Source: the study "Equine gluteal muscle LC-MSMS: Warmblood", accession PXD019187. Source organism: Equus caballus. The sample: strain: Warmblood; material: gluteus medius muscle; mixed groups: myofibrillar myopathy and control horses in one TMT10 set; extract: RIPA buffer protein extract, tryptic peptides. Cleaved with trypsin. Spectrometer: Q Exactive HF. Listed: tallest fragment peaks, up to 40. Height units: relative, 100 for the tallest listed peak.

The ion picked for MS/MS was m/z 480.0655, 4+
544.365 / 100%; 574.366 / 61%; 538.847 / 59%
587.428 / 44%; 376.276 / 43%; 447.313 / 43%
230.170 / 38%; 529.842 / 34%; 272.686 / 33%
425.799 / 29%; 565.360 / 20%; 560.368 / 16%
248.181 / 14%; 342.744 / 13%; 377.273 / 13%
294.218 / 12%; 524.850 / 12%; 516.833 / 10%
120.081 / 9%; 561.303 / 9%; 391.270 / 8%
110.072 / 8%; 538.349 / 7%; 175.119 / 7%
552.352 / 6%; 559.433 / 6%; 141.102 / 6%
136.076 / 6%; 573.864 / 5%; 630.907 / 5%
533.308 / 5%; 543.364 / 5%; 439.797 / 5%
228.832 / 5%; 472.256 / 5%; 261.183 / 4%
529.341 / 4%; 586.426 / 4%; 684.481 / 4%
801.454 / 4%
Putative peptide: (tmt)-K(tmt)PPPPTALIPAK(tmt) [very strong, 99%]
Mods: a TMT 6/10/11-plex tag on the N-terminus, a TMT 6/10/11-plex tag on K1 and a TMT 6/10/11-plex tag on K12 | Precursor mass error: -5.3 ppm | Explained intensity: 76% | From protein: Titin (TTN, A0A5F5PKC5) | Protein positions: 8868-8879 | Neutral mass: 1916.233 Da | Order not fixed by the main ion series: P5-T6
Peaks accounted for: whole tag (230.170), y3^2 (272.686), b1^2 (294.218), b2^2 (342.744), y1 (376.276), y1+i (377.273), b3^2 (391.270), b4^2 (439.797), y2 (447.313), b6-H2O^2 (529.842), b6^2 (538.847), y3 (544.365), a1 (559.433), int. PPPPTA (561.303), b7-H2O^2 (565.360), b7^2 (574.366), b1 (587.428), b8^2 (630.907), b2 (684.481)